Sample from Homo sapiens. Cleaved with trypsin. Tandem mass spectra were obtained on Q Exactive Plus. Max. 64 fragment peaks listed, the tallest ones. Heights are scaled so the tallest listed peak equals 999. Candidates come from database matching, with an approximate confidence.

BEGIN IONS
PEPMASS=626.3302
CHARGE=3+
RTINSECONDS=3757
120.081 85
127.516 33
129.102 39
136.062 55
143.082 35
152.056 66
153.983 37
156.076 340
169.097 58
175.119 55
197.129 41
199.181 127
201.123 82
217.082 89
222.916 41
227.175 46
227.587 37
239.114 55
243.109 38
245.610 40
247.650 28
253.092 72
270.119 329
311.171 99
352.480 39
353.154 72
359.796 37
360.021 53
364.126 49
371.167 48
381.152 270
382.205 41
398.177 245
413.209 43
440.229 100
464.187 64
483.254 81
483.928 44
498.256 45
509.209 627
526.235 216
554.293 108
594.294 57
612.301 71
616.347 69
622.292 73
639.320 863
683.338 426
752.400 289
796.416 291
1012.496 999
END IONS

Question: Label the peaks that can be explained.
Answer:
* 156.08 = y1 +H
* 270.12 = y2 +N
* 398.18 = y3 +Q
* 526.24 = y4 +Q
* 639.32 = y5 +I
* 752.40 = y6 +L
* 169.10 = b2 +AP
* 382.21 = b4 +VN
* 483.25 = b5 +T
* 554.29 = b6 +A
* 683.34 = b7 +E
* 796.42 = b8 +L
* 1012.50 = b10 +TD
* 253.09 = y2-17
* 381.15 = y3-17
* 509.21 = y4-17
* 622.29 = y5-17
* 197.13 = PV internal
* 199.18 = LL-28 internal
* 217.08 = TD internal
* 227.18 = LL internal
* 243.11 = QN internal
* 311.17 = PVN internal
* 371.17 = QQN internal
* 612.30 = PVNTAE internal

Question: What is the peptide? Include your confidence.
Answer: APVNTAELTDLLIQQNH [99%]

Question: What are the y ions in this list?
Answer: y1, y2, y3, y4, y5 and y6.

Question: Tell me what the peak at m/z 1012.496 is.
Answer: mz=1012.496; ion=b10; description=the first 10 residues (APVNTAELTD), charge 1+

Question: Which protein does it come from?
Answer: BRCA2 and CDKN1A-interacting protein (BCCIP, Q9P287), residues 85 to 101.

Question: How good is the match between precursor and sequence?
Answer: Calculation gives m/z 626.3303, hence an error of -0.1 ppm.